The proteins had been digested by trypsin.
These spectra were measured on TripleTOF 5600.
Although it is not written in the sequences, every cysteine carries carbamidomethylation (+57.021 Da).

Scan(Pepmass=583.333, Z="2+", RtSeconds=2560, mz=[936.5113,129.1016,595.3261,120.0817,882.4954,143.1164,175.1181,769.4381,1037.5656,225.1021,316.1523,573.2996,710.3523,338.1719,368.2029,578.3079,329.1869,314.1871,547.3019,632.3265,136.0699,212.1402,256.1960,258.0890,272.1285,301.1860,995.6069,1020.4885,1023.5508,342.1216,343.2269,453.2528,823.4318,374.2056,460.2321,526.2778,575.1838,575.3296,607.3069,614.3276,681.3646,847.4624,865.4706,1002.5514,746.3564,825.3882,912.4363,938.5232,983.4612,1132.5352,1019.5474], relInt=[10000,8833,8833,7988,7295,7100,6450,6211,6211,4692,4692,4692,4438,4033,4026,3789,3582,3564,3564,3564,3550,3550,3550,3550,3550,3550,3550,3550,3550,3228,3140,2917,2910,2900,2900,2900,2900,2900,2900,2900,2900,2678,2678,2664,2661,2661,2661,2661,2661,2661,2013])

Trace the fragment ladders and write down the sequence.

In neutral form, the 2+ precursor at m/z 583.333 has a mass of 1164.651 Da.

Take water plus a proton (19.018) as the start and read the y series from the C-terminus:
y1 175.1181: +156.1003 = R
y? 595.3261: +420.2080 = residues left unassigned
y? 710.3523: +115.0262 = D
y? 823.4318: +113.0795 = L/I
y? 936.5113: +113.0795 = L/I
y? 1037.5656: +101.0543 = T
MH+ minus the last y ion: 128.09 = K

Sequence with mass gaps: KTLLD[gap 420.2080]R. I and L are not distinguished.

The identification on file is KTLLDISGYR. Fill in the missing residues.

- ISGY: calculated 420.201, observed 420.2080
Calculated mass 1164.650 Da; observed 1164.651 Da.

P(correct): 99%
What each peak is: 175.1181 y1, 212.1402 b2-H2O, 316.1523 internal DIS, 595.3261 y5, 710.3523 y6, 823.4318 y7, 936.5113 y8, 1019.5474 y9-H2O, 1037.5656 y9